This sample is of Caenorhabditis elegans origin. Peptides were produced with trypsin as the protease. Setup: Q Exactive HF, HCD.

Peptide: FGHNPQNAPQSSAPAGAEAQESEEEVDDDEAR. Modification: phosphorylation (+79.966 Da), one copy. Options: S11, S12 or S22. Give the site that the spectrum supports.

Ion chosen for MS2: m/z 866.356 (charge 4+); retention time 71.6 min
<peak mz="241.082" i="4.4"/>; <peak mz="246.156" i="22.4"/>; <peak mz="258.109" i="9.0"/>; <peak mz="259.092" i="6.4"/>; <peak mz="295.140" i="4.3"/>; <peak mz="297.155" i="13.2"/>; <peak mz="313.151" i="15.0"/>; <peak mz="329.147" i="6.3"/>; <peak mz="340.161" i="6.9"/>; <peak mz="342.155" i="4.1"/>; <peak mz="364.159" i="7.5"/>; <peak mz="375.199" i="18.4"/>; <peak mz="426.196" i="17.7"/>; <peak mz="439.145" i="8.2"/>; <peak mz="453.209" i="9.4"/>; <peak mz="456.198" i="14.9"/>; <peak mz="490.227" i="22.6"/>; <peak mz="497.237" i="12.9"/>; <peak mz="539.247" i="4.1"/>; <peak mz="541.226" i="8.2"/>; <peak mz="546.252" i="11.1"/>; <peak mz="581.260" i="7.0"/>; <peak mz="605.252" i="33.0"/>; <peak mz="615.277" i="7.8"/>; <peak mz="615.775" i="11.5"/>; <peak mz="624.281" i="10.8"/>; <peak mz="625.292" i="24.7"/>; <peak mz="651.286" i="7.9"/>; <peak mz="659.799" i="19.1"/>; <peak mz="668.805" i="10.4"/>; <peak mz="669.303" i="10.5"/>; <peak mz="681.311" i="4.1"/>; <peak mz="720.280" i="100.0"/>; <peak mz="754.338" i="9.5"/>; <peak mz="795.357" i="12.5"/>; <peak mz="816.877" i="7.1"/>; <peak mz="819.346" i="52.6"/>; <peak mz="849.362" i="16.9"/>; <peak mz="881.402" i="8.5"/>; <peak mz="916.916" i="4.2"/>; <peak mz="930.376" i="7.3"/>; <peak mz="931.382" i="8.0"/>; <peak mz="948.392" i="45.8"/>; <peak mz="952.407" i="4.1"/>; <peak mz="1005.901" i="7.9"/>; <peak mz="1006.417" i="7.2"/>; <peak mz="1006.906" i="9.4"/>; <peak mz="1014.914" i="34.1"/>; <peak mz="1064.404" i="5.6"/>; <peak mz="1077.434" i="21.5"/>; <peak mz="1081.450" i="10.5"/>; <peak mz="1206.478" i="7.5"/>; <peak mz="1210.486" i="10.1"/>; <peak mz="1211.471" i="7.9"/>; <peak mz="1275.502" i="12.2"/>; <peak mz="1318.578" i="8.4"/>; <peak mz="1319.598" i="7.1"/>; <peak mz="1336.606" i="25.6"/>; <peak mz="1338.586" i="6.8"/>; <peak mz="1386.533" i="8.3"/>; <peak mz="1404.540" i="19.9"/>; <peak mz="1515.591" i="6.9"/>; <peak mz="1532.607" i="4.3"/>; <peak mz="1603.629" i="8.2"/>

The peptide is FGHNPQNAPQSSAPAGAEAQES(+79.97)EEEVDDDEAR; the site is S22. It is S22, and not S12, that fits b13(2+) at 668.805, b18(2+) at 881.402 and b13 at 1336.606. The ions b13(2+) at 668.805, b18(2+) at 881.402 and b13 at 1336.606 fit S22 and not S11.

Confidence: 99%
What each peak is: 241.082 int EE-H2O, 246.156 y2, 258.109 int QE, 259.092 int EE, 295.140 int PQS-H2O, 297.155 int APQ, 313.151 int PQS, 329.147 int EAQ, 340.161 int NPQ, 342.155 b3, 375.199 y3, 426.196 int PAGAE, 456.198 b4, 490.227 y4, 497.237 int PAGAEA, 546.252 b10(2+), 581.260 b11-NH3(2+), 605.252 y5, 624.281 b12-H2O(2+), 659.799 b13-H2O(2+), 668.805 b13(2+), 669.303 b13(2+) iso1, 681.311 b6, 720.280 y6, 795.357 b7, 816.877 b17(2+), 819.346 y7, 849.362 b8-NH3, 881.402 b18(2+), 916.916 b19(2+), 930.376 y8-H2O, 931.382 y8-H2O iso1, 948.392 y8, 1014.914 y19-H3PO4(2+), 1077.434 y9, 1206.478 y10, 1275.502 y11-H3PO4, 1318.578 b13-H2O, 1336.606 b13, 1404.540 y12-H3PO4, 1532.607 y13-H3PO4, 1603.629 y14-H3PO4